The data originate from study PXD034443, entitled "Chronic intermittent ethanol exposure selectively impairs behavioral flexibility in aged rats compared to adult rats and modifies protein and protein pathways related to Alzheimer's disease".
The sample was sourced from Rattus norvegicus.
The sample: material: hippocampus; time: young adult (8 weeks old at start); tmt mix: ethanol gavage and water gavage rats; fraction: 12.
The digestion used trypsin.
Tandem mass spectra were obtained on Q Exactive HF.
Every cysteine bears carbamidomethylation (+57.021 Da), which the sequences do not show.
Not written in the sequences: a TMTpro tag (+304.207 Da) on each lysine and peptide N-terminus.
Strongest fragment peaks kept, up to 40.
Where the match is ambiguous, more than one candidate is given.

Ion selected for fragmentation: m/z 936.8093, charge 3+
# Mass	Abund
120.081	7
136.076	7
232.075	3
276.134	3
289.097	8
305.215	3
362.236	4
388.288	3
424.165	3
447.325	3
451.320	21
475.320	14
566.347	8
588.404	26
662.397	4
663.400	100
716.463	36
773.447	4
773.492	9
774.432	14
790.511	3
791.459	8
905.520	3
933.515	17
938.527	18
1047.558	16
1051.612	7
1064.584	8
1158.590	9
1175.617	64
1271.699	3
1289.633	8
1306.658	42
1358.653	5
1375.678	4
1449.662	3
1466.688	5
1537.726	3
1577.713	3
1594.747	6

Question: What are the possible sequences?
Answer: GILQGCNQMCAGYLFQPDK
P(correct): 0.99

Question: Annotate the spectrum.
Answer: 663.400 y3, 1175.617 b8, 1306.658 b9, 716.463 b4, 588.404 b3, 451.320 y1, 938.527 y5, 933.515 b6, 1047.558 b7, 475.320 b2, 774.432 y4-NH3, 773.492 b5, 1158.590 b8-NH3, 566.347 y2, 1289.633 b9-NH3, 289.097 int CAG, 791.459 y4, 1051.612 y6, 136.076 Imm-Y, 120.081 Imm-F, 1594.747 b12, 1466.688 b10, 773.447 y4-H2O, 362.236 b1, 276.134 int FQ, 305.215 tag ion, 447.325 a2, 905.520 a6, 1449.662 b10-NH3, 1537.726 b11, 232.075 int CA, 1577.713 b12-NH3, 1271.699 y8

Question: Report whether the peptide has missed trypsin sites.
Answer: Count: 0.

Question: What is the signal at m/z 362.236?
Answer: That peak, m/z 362.236, is b1: the first residue (G), charge 1+.

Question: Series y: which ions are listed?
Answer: y1, y2, y3, y4, y5, y6 and y8.

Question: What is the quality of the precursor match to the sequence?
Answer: m/z calculated: 936.8091. Resulting error: +0.2 ppm.